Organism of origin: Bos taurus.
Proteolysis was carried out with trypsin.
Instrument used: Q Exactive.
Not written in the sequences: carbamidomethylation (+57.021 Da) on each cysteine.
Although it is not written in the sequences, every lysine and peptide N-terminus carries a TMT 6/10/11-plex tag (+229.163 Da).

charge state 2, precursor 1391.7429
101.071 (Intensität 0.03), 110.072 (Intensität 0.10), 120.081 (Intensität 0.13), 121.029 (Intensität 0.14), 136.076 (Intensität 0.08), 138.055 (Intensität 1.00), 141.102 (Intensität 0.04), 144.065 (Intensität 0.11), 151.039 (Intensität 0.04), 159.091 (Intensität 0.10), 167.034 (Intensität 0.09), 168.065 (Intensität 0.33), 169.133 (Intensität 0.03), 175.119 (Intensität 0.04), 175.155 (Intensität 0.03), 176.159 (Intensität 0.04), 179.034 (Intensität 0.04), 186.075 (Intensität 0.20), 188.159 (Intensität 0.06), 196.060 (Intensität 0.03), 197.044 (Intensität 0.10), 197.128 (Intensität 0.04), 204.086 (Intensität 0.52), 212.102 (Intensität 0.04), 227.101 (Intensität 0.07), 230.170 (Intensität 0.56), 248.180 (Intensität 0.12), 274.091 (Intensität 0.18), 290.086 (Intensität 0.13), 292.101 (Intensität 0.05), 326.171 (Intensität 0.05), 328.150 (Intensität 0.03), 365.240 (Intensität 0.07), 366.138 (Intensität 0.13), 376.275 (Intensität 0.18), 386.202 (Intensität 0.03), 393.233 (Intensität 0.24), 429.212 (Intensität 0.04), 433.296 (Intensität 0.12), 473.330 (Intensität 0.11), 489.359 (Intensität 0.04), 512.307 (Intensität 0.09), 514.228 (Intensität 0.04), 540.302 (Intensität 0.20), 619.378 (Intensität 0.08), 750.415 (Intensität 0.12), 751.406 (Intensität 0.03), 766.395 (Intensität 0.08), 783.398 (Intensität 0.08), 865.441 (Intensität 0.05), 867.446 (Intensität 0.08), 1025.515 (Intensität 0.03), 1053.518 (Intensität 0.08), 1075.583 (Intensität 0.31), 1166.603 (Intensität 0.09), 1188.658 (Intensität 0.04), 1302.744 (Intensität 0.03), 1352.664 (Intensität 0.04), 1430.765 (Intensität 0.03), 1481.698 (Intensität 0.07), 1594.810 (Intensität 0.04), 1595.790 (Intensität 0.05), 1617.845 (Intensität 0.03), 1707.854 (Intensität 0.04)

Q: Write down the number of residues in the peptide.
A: Residues: 18.

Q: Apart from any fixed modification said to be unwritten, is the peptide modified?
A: No modifications to list.

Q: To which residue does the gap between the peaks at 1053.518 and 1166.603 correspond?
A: Gap 113.085: leucine or isoleucine (L/I), residue mass 113.084.

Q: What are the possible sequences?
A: YFPETWIWELIPLDMWGK
ID confidence: near certain

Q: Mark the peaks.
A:
m/z 376.28: y1+
m/z 433.30: y2+
m/z 619.38: y3+
m/z 750.42: y4+
m/z 865.44: y5+
m/z 1075.58: y7+
m/z 1188.66: y8+
m/z 393.23: b1+
m/z 540.30: b2+
m/z 766.40: b4+
m/z 867.45: b5+
m/z 1053.52: b6+
m/z 1166.60: b7+
m/z 1594.81: b10+
m/z 365.24: a1+
m/z 512.31: a2+
m/z 326.17: int(PLD)
m/z 328.15: int(PET)
m/z 429.21: int(IWE)
m/z 514.23: int(PETW)
m/z 120.08: F immonium
m/z 136.08: Y immonium
m/z 159.09: W immonium
m/z 230.17: whole tag

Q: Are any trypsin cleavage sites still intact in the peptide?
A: Zero missed sites.